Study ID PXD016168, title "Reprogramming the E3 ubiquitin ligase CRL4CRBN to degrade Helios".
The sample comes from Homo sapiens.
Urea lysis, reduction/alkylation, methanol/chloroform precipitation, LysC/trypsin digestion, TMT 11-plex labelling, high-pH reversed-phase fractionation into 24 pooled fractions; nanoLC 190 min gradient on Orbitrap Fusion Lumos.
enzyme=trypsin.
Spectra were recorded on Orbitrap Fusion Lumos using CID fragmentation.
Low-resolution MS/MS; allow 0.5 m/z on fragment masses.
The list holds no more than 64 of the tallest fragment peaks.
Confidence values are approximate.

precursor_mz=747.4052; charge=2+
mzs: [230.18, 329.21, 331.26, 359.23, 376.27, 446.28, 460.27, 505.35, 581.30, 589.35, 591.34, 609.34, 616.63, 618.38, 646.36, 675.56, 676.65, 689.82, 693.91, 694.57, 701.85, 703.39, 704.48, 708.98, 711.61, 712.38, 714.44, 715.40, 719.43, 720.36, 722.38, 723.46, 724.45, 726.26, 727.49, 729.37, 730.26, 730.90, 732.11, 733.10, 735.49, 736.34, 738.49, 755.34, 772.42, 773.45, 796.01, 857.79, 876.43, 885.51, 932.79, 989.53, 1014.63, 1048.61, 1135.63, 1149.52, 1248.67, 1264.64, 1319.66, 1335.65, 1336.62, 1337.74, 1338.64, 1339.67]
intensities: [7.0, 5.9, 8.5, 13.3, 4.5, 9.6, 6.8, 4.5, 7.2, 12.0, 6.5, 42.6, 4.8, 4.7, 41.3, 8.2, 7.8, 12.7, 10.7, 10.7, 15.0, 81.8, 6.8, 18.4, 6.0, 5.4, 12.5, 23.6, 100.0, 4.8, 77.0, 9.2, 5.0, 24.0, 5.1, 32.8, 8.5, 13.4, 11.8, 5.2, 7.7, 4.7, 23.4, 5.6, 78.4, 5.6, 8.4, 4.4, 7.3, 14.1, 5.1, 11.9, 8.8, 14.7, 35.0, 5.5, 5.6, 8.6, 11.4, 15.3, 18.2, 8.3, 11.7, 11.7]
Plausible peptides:
1. (+229.16)-ESYIPGIC(+57.02)VAR | confident
Modifications: a TMT 6/10/11-plex tag on the N-terminus and carbamidomethylation on C8
Chemical formula: C63[13C]4H109N16[15N]O19S
Monoisotopic mass: 1492.7911 Da
Precursor error: +3.2 ppm
Share of listed intensity explained: 40%
Bond coverage: 10 of 10
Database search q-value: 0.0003
Species: Homo sapiens
Peak assignments:
505.35 → y4
618.38 → y5
675.56 → y6
772.42 → y7
885.51 → y8
1048.61 → y9
1135.63 → y10
359.23 → b1
446.28 → b2
609.34 → b3
722.38 → b4
876.43 → b6
989.53 → b7
1149.52 → b8
1248.67 → b9
1319.66 → b10
755.34 → y7-17
591.34 → b3-18
331.26 → a1
581.30 → a3
738.49 → parent-18^2
723.46 → b4 isotope
773.45 → y7 isotope